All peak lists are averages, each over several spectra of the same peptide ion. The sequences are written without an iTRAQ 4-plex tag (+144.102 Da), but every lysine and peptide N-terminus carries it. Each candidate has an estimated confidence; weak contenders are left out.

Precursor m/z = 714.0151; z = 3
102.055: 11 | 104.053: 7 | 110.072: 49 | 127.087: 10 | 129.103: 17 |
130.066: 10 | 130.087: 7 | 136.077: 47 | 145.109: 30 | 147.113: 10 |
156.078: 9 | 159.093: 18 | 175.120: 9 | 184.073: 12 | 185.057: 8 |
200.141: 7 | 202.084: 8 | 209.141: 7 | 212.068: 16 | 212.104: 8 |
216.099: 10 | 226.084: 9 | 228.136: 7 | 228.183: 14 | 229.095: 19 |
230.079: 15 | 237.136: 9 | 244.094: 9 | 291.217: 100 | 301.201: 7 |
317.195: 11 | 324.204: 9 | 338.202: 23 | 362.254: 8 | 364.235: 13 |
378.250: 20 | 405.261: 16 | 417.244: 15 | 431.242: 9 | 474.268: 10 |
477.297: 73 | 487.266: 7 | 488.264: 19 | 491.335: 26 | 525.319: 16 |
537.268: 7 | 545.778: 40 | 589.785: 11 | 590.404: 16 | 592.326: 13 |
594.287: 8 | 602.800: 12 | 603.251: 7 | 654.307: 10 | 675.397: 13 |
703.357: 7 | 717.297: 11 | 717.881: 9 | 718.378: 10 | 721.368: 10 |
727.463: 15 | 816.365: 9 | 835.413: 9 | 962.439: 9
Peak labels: y1+ +K at 291.217, y2+ +W at 477.297, y3+ +D at 592.326, y4+ +E at 721.368, y5+ +N at 835.413, b3+ +KEE at 675.397, b3++ at 338.202, b4++ +W at 431.242, b5++ +N at 488.264, b6++ +D at 545.778, b7++ +N at 602.800, y4-H2O+ at 703.357, b6-NH3++ at 537.268, b7-NH3++ at 594.287, immonium E at 102.055, immonium W at 159.093, tag ion at 145.109
Possible identities:
#1 KEEWNDNTNEDWK - secure
Modifications: only the fixed ones
Monoisotopic mass: 2139.0234 Da
Explained intensity: 40%
Protein match: Small ribosomal subunit protein uS2 (RPS2, Q8IJD4)
Taxon: Plasmodium falciparum
Stretches of unproven order: K1-E3

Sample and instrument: The sample under study is from Plasmodium falciparum. Method used for fragmentation: HCD.